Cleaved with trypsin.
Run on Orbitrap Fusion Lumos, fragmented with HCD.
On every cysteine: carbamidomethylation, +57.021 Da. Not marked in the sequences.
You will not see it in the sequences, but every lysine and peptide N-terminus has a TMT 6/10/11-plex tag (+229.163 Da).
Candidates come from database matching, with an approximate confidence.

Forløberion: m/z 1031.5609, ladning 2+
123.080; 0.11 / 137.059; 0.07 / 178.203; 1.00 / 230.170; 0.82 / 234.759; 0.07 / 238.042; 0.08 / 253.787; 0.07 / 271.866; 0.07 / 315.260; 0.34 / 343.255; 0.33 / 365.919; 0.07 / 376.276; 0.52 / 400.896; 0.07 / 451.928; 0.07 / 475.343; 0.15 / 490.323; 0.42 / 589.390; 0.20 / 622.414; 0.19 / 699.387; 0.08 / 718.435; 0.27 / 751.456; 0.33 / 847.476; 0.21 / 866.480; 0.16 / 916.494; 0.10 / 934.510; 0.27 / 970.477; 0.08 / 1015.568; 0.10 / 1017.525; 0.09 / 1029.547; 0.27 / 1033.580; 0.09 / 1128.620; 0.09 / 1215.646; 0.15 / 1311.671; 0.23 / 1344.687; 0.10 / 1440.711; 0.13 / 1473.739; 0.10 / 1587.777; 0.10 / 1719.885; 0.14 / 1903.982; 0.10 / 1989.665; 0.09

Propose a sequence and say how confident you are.
IFVEESVYDEFVK
Confidence in the match: 0.99

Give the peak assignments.
230.170 tag ion; 315.260 a1; 343.255 b1; 376.276 y1; 475.343 y2; 490.323 b2; 589.390 b3; 622.414 y3; 718.435 b4; 751.456 y4; 847.476 b5; 866.480 y5; 916.494 b6-H2O; 934.510 b6; 1015.568 b7-H2O; 1029.547 y6; 1033.580 b7; 1128.620 y7; 1215.646 y8; 1311.671 b9; 1344.687 y9; 1440.711 b10; 1473.739 y10; 1587.777 b11; 1719.885 y12

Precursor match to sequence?
Against the calculated m/z of 1031.5611, the error is -0.2 ppm.